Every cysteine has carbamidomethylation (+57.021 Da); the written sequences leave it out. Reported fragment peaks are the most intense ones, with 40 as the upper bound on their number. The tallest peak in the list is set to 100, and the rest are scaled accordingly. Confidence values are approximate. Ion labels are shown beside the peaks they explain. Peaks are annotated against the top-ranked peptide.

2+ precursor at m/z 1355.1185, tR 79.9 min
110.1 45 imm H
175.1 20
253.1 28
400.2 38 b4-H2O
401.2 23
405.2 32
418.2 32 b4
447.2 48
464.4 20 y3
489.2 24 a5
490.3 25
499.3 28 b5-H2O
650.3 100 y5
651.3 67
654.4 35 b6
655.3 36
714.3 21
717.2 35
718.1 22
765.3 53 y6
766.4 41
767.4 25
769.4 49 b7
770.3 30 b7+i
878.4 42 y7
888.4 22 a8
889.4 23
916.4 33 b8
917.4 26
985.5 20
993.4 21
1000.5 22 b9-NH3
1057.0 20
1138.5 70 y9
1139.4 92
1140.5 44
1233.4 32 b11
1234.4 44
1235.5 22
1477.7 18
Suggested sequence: NSDTVHDFTTDPIQPYIDGEW(diox)VK
Confidence in the match: 40%
Neutral mass: 2708.222 Da

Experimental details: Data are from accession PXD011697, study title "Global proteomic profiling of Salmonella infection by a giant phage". Recorded for this sample: organism: Salmonella enterica serovar Typhimurium; material: cells; medium: M9CA medium with glucose. The enzyme used for digestion was trypsin. Data were collected on Orbitrap Fusion Lumos. Expect fragment mass errors of up to 0.5 m/z.